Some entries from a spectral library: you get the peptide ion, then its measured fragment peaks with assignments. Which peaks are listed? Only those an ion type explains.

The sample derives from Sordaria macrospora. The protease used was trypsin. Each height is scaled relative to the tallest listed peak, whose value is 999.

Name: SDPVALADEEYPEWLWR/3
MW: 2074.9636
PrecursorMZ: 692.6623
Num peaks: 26
159.09 34 imm(W)
169.13 88 int. PV-CO
175.07 23 a2
175.12 54 y1
197.13 33 int. PV
199.11 22 int. PE-CO
227.10 56 int. PE
245.08 21 int. DE
259.09 27 int. EE
268.17 66 int. PVA
312.16 16 int. DPV
344.17 17 y2-NH3
361.20 72 y2
371.19 17 int. ALAD
374.12 28 int. DEE
381.25 27 int. PVAL
413.18 19 int. PEW
470.22 42 b5
474.28 42 y3
583.30 35 b6
654.34 29 b7
660.36 192 y4
789.40 68 y5
886.46 999 y6
1027.46 37 b10
1049.51 117 y7
Probability correct: 0.99

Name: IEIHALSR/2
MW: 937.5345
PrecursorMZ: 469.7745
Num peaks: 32
86.10 805 imm(L/I)
102.06 35 imm(E)
110.07 334 imm(H)
175.12 97 y1
181.11 14 int. HA-CO
209.10 65 int. HA
215.14 477 a2
223.15 57 int. IH-CO
243.13 680 b2
245.12 31 y2-NH3
251.15 154 int. IH
262.15 72 y2
292.17 999 y5(2+)
322.19 57 int. IHA
338.21 13 b3-H2O
348.71 495 y6(2+)
362.18 19 int. EIH-H2O
375.23 215 y3
380.19 39 int. EIH
404.23 269 y7-H2O(2+)
413.23 160 y7(2+)
446.27 842 y4
460.77 24 precursor-H2O(2+)
465.28 71 a4
493.27 44 b4
564.31 43 b5
566.30 32 y5-NH3
583.33 793 y5
679.38 17 y6-NH3
696.41 502 y6
807.44 19 y7-H2O
825.46 188 y7
Probability correct: 0.99